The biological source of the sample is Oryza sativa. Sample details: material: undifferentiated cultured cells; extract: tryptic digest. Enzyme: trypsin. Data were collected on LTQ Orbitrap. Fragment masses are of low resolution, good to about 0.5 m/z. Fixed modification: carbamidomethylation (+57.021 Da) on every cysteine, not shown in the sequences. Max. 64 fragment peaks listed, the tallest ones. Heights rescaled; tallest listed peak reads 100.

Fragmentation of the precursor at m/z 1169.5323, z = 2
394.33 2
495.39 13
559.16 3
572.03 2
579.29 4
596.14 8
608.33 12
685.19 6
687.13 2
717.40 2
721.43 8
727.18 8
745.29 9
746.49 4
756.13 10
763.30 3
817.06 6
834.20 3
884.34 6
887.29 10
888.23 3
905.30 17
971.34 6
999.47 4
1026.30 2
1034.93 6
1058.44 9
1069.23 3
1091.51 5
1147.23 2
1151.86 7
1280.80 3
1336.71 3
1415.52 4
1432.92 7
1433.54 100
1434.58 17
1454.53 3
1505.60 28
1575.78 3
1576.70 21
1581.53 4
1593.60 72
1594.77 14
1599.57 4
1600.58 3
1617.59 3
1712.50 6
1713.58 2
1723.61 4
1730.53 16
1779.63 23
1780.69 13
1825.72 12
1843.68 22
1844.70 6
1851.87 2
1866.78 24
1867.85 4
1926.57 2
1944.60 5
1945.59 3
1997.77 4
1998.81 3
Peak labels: 394.33 (y3); 495.39 (y4); 559.16 (b6); 608.33 (y5); 721.43 (y6); 727.18 (b7-H2O); 745.29 (b7); 884.34 (y7); 887.29 (b8-H2O); 888.23 (b8-H2O isotope); 905.30 (b8); 971.34 (y8); 999.47 (y16++); 1034.93 (y17++); 1058.44 (y9); 1091.51 (y18++); 1336.71 (y11); 1415.52 (y12-H2O); 1433.54 (y12); 1434.58 (y12 isotope); 1454.53 (b13); 1575.78 (y13-H2O); 1576.70 (y13-NH3); 1593.60 (y13); 1594.77 (y13 isotope); 1599.57 (b14-H2O); 1600.58 (b14-H2O isotope); 1617.59 (b14); 1730.53 (b15); 1779.63 (y14); 1780.69 (y14 isotope); 1825.72 (b16-H2O); 1843.68 (b16); 1844.70 (b16 isotope); 1866.78 (y15); 1867.85 (y15 isotope); 1997.77 (y16); 1998.81 (y16 isotope)
Hits:
- GVIAMSWCPYDSSYLLTCSK: 99%
Mods: only the fixed ones
Intensity explained: 79%
Measured neutral mass: 2337.050 Da
Order taken from the database: G1-V2, Y10-D11, C18-K20